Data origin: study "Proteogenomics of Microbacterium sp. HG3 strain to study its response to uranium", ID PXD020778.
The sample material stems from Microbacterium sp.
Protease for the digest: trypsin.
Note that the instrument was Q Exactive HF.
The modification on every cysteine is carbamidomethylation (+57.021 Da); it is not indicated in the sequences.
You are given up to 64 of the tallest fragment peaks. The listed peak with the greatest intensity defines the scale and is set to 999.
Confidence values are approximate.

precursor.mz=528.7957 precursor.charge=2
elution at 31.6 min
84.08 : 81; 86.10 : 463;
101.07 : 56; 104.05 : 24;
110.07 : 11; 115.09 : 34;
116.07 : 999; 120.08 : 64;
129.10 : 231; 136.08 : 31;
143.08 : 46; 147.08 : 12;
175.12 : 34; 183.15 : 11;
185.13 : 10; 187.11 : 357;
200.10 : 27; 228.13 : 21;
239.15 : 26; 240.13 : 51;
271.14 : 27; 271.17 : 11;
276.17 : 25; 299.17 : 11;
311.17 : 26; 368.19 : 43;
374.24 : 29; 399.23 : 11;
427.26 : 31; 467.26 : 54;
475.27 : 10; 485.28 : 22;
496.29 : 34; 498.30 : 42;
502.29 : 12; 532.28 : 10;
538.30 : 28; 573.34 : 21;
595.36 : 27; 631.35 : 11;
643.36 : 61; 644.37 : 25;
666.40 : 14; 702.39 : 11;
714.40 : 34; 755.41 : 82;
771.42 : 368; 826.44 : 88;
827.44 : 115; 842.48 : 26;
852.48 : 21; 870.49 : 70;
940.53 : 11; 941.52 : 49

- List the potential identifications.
  1. AGFKPAAAGVAP - confident, 99%

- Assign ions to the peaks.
  116.07 is y(1), 771.42 is b(9), 187.11 is y(2), 84.08 is immonium K-17, 870.49 is b(10), 120.08 is immonium F, 643.36 is b(7), 101.07 is a(2), 467.26 is internal-PAAAGV, 240.13 is internal-PAA, 941.52 is b(11), 143.08 is internal-AA, 714.40 is b(8), 115.09 is internal-AA-28, 271.14 is internal-AAAG, 200.10 is internal-AAG, 311.17 is internal-PAAA, 276.17 is internal-FK, 852.48 is b(10)-18, 228.13 is internal-AGV, 299.17 is internal-AAGV

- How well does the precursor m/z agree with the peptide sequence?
  Against the calculated m/z of 528.7955, the error is +0.4 ppm.